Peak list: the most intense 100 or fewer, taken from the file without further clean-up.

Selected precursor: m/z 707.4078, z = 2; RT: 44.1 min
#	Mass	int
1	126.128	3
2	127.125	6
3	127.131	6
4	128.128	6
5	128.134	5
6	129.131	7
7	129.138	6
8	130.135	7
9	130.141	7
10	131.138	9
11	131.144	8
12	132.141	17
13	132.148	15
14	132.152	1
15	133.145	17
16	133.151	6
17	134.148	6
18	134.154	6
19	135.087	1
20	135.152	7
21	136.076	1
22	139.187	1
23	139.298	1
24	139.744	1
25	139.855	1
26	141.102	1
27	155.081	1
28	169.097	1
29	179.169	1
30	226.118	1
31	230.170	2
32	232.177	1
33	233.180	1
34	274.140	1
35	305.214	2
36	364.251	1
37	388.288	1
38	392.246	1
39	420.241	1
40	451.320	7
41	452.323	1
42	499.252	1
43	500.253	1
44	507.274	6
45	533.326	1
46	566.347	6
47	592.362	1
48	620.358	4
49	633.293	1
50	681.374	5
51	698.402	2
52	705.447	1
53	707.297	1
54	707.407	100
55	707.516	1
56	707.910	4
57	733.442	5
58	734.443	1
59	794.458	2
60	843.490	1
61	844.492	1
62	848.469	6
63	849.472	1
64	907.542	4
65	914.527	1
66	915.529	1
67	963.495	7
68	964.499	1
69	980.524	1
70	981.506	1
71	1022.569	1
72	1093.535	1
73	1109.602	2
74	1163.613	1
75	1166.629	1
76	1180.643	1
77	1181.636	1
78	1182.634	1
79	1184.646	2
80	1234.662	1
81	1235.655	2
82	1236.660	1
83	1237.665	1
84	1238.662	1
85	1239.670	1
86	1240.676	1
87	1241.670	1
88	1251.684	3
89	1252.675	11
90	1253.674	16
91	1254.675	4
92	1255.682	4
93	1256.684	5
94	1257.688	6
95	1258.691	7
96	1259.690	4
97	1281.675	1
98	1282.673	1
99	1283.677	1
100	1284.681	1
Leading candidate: (tmtpro)-SDLIDDK(tmtpro) (90%) / (tmtpro)-SDLLDDK(tmtpro) (10%)
The I/L forms fit the peaks equally well.
Monoisotopic mass: 1412.8008 Da
Error: +0.2 ppm
Share of listed intensity explained: 77%
Backbone bonds with an ion: 6 of 6
Order taken from the database: none
Matched peaks (best match): reporter 126.128 | reporter 127.125 | reporter 127.131 | reporter 128.128 | reporter 128.134 | reporter 129.131 | reporter 129.138 | reporter 130.135 | reporter 130.141 | reporter 131.138 | reporter 131.144 | reporter 132.141 | reporter 132.148 | reporter 132.152 | reporter 133.145 | reporter 133.151 | reporter 134.148 | reporter 134.154 | reporter 135.152 | intact tag 305.214 | a1 364.251 | b1 392.246 | y1 451.320 | y1 13C 452.323 | b2 507.274 | y2 566.347 | a3 592.362 | b3 620.358 | y3 681.374 | precursor-H2O++ 698.402 | a4 705.447 | precursor++ 707.407 | precursor++ 13C 707.910 | b4 733.442 | b4 13C 734.443 | y4 794.458 | b5 848.469 | b5 13C 849.472 | y5 907.542 | b6 963.495 | b6 13C 964.499 | y6 1022.569

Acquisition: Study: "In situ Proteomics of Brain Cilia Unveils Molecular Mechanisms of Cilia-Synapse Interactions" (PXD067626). Sample from Mus musculus. Peptides were produced with trypsin as the protease. Which fragmentation method? HCD.